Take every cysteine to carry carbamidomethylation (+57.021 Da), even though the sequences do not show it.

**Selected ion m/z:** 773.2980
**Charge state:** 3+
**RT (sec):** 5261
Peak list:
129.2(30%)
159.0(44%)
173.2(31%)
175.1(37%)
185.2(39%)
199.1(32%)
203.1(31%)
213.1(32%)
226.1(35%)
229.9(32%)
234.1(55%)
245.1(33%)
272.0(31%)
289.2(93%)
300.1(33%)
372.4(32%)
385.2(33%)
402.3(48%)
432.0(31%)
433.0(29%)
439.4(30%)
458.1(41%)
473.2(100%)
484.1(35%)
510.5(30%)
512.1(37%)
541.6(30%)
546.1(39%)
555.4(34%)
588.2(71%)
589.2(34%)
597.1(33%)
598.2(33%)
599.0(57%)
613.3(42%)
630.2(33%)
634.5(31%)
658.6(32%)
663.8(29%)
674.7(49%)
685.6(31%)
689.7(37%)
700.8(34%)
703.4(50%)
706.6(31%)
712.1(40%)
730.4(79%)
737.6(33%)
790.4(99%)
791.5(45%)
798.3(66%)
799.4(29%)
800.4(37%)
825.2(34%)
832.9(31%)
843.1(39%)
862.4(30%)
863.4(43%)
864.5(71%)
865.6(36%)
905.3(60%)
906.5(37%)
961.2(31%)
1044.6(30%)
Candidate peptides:
#1 LSDDDS(ph)DIENDNDSDDAINR | toss-up
#2 LS(ph)DDDSDIENDNDSDDAINR | long shot
From protein: GSY2-interacting protein PIG2 (PIG2, P40187)
Precursor neutral mass: 2316.872 Da
Fragment assignments, taking the likeliest candidate: 473.2: y4 | 790.4: y7 | 289.2: y2 | 588.2: y5 | 905.3: y8 | 703.4: y6 | 402.3: y3 | 791.5: y7 M+1 | 546.1: b5 | 906.5: y8 M+1 | 689.7: y12++ | 175.1: y1 | 589.2: y5 M+1 | 173.2: a2

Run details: The sample material stems from Saccharomyces cerevisiae. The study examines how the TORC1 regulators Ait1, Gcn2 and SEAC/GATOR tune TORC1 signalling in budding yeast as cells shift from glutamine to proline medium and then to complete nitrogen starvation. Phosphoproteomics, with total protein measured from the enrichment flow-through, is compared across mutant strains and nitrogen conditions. The proteins underwent trypsin digestion. Instrument: Orbitrap Fusion Lumos. Fragment m/z values are accurate only to about 0.5.